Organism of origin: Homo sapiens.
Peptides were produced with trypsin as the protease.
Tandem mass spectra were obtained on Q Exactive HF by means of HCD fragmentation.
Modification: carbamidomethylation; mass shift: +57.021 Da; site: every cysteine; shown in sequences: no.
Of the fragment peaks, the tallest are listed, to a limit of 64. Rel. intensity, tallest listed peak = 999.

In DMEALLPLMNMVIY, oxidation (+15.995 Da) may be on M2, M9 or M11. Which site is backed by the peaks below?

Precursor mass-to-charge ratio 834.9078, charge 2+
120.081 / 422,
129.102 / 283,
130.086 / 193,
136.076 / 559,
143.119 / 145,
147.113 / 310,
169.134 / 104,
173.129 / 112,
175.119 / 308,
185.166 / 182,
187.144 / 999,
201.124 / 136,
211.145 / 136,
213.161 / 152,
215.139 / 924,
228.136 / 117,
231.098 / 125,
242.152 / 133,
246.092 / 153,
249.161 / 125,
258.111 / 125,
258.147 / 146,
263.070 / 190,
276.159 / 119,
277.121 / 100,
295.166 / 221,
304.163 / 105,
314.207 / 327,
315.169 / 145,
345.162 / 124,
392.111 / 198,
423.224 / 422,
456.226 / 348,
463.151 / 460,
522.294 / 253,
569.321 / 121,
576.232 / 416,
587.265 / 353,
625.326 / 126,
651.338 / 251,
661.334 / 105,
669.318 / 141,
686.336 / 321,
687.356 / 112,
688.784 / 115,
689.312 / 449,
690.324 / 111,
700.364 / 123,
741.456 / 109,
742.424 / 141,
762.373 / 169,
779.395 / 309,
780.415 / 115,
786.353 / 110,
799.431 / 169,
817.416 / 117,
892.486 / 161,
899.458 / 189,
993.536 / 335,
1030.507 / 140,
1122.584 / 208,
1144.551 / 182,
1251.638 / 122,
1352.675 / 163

The location is M2: DM[+15.9949]EALLPLMNMVIY. The observation of b4 at 463.151, b5 at 576.232 and b6 at 689.312 is consistent with M2 and inconsistent with M9. b4 at 463.151, b5 at 576.232 and b6 at 689.312 will fit M2 but will not fit M11.

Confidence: almost certain, 99%
Identified fragments: imm. Y (136.076); b2 (263.070); y2 (295.166); internal NMV (345.162); b3 (392.111); internal PLMN (456.226); b4 (463.151); b5 (576.232); internal PLMNM (587.265); internal PLMNMV (686.336); b6 (689.312); b8 (899.458); b9 (1030.507); b10 (1144.551)